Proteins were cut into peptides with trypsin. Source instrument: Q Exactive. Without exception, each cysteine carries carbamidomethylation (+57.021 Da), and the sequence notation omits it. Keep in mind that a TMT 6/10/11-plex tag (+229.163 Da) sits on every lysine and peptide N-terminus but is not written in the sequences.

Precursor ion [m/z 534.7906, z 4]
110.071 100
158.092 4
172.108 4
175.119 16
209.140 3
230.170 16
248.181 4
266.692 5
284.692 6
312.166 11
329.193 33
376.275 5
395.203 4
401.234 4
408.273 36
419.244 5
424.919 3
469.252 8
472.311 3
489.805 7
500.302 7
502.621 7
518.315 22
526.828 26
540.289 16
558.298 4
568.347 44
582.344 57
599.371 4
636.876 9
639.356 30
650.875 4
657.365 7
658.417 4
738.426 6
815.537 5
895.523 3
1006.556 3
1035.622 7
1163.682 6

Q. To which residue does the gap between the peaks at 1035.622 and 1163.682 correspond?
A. The residue mass of glutamine (Q) is 128.059, which matches the gap of 128.060.

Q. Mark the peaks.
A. [(175.119, "y1 +R"), (329.193, "y3 +PG"), (815.537, "b3 +KLD"), (408.273, "b3++"), (489.805, "b4++ +Y"), (1035.622, "b5 +G"), (518.315, "b5++"), (1163.682, "b6 +Q"), (582.344, "b6++"), (650.875, "b7++ +H"), (500.302, "b9+++ +VV"), (158.092, "y1-NH3"), (312.166, "y3-NH3"), (469.252, "y5-H3PO4"), (540.289, "y6-H3PO4"), (639.356, "y7-H3PO4"), (738.426, "y8-H3PO4"), (110.071, "H immonium"), (230.170, "tag ion")]

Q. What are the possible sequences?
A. KLDYGQHVVAGT(ph)PGR 99%

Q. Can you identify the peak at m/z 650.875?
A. The ion at m/z 650.875 is b7++, corresponding to the first 7 residues (KLDYGQH), charge 2+.

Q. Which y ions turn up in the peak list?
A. y1 and y3.

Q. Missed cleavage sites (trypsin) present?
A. Yes: after K1 (1 in all).